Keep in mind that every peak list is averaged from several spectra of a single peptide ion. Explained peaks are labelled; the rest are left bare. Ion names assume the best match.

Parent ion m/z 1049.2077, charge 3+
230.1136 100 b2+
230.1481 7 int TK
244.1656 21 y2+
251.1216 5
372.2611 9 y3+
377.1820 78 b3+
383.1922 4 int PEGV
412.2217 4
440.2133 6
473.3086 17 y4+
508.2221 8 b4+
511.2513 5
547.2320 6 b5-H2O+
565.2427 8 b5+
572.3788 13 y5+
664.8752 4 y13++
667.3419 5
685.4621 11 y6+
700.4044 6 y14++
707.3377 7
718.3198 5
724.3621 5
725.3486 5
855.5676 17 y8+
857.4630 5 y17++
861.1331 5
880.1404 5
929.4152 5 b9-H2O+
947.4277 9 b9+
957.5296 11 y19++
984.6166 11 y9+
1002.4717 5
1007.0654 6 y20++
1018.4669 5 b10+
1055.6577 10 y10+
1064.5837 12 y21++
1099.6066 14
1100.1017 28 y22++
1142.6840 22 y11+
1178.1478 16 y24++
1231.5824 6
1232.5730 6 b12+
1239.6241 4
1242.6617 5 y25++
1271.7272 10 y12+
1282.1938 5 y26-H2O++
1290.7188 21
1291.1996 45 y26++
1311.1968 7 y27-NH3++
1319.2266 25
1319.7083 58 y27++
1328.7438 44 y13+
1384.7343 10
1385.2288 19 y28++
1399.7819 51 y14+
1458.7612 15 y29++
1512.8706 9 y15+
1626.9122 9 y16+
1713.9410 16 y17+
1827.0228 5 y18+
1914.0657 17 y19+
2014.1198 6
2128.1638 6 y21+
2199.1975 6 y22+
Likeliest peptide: TQFMGPEGVAN[Deamidated]VSLSNIAGESAEGLLVTKPK
Certainty: confident
Close rivals: -
PTMs: deamidation on N11
Calculated mass: 3144.6013 Da
Share of listed intensity explained: 84%
Backbone bonds with an ion: 26 of 30
Protein match: Leu/Ile/Val-binding protein (livJ, P0AD96)
Species: Escherichia coli

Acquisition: Species: Escherichia coli. Fragmentation technique: HCD.